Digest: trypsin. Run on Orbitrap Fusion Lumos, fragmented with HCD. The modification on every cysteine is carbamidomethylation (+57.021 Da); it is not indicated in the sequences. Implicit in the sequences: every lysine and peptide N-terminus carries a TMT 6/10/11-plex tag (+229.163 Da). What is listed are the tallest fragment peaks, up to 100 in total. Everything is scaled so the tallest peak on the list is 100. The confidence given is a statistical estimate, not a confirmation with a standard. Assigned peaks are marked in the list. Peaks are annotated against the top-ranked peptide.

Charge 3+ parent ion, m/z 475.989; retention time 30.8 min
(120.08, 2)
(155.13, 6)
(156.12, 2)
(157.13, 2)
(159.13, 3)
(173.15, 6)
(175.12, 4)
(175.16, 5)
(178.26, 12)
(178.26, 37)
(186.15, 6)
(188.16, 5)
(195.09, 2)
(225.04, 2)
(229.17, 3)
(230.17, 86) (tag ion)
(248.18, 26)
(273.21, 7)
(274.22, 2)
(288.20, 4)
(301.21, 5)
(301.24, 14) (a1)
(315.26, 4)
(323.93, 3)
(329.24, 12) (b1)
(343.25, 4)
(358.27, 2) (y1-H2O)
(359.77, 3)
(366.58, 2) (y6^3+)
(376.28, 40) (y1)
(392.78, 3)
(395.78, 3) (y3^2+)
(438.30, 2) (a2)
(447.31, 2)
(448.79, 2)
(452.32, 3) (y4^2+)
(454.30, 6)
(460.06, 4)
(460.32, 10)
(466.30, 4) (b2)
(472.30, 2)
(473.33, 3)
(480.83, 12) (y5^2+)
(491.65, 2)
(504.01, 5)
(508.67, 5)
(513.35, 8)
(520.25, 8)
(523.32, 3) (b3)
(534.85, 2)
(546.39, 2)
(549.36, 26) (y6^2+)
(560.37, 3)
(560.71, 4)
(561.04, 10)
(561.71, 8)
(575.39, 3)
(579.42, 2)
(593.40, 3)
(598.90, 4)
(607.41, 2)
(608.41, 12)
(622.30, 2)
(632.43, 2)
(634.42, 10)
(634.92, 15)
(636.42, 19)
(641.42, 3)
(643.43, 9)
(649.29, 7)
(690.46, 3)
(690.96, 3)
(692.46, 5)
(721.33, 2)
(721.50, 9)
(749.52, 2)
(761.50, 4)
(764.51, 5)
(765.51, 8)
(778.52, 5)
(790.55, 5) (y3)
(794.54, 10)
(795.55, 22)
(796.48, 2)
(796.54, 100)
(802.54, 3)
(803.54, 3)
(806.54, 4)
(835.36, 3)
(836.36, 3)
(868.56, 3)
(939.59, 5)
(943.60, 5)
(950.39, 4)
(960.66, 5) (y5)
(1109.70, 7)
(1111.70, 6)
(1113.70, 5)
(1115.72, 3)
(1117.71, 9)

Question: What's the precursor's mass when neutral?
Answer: 1424.945 Da, obtained as 3 × (m/z − 1.00728).

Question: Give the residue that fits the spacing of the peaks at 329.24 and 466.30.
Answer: That is a gap of 137.06, so it matches histidine (H) (residue mass 137.06).

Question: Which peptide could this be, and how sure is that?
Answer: VHGIGKK, 95%